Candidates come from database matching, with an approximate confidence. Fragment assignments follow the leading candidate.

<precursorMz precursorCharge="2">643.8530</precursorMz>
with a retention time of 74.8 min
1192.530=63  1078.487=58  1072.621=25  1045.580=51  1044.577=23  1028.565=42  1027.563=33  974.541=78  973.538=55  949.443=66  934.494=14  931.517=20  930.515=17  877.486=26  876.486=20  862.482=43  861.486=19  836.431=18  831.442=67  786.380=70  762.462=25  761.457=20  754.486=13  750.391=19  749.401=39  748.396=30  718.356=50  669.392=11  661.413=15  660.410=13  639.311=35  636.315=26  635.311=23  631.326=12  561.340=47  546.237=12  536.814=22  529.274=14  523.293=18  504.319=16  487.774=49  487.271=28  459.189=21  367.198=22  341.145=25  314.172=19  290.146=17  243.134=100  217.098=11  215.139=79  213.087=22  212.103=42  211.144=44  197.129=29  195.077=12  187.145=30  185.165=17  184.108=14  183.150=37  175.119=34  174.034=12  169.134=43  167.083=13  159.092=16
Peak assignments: [(504.319, "y4"), (561.340, "y5"), (660.410, "y6"), (761.457, "y7"), (876.486, "y8"), (973.538, "y9"), (487.271, "y9++"), (1044.577, "y10"), (243.134, "b2"), (314.172, "b3"), (215.139, "a2")]
Peptide: LEAPDTVGPFLK
Confidence: firm
PTMs: none | Molecular formula: C60H95N13O18 | Error: -0.3 ppm | Matched intensity: 21% | Bonds covered: 7 of 11 | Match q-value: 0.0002 | Measured neutral mass: 1285.691 Da | Residues the ladder does not order: L1-E2, P9-K12

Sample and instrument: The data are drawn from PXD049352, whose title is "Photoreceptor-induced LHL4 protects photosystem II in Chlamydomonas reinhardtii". Sample organism: Chlamydomonas reinhardtii. The protein sample was treated with trypsin for digestion. Measurements were performed with Orbitrap Exploris 480 as the instrument.